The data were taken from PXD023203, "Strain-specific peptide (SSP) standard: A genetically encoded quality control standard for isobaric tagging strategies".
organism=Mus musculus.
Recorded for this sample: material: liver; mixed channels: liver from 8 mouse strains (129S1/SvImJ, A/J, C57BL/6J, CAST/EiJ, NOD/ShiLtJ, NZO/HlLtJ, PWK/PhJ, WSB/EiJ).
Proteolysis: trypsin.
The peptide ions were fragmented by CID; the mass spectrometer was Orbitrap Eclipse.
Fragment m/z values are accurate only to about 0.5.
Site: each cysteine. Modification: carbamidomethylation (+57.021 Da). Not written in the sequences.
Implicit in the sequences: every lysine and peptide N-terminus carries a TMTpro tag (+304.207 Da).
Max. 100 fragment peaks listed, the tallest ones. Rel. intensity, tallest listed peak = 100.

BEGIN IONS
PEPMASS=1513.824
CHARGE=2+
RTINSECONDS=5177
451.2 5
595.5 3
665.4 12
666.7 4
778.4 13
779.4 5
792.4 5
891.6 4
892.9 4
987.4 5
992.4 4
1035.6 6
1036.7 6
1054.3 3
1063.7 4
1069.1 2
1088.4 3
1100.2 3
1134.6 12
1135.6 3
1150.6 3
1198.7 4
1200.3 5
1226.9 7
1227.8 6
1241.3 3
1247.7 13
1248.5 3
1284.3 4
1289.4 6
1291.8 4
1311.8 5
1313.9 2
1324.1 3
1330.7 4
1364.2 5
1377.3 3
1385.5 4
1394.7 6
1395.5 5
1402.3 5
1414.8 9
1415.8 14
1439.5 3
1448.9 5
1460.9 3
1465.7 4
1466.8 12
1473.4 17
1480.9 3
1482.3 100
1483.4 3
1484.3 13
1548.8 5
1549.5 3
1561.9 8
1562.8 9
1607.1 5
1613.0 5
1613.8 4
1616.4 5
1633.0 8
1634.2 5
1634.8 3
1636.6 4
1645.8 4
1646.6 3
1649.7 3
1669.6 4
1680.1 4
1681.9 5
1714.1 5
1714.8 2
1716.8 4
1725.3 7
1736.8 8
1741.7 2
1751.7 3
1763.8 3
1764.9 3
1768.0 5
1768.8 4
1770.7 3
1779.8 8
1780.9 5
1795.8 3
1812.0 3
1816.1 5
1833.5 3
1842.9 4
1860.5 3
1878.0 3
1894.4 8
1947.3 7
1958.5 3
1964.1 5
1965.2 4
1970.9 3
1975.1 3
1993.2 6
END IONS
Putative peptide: QLMDNEVLM(+15.99)AFTSYATIILTK, 99%
Monoisotopic mass: 3025.6365 Da
Share of listed intensity explained: 29%
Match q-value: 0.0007
Source protein: Microsomal glutathione S-transferase 1 (Mgst1, Q91VS7)
Position in protein: 6-26
Protein's organism: Mus musculus
Fragment matches:
1247.7,b8
778.4,y4
1134.6,b7
665.4,y3
1414.8,y10
1562.8,y11+i
1633.0,y12
1561.9,y11
1226.9,y8
1227.8,y8+i
1035.6,b6
1394.7,b9
1634.2,y12+i
451.2,y1
1395.5,b9+i
779.4,y4+i
1613.0,b11
792.4,b4
1964.1,b14
1965.2,b14+i
891.6,y5
1063.7,y7
1465.7,b10
1613.8,b11+i
1135.6,b7+i
1248.5,b8+i
1975.1,y15-NH3
1313.9,y9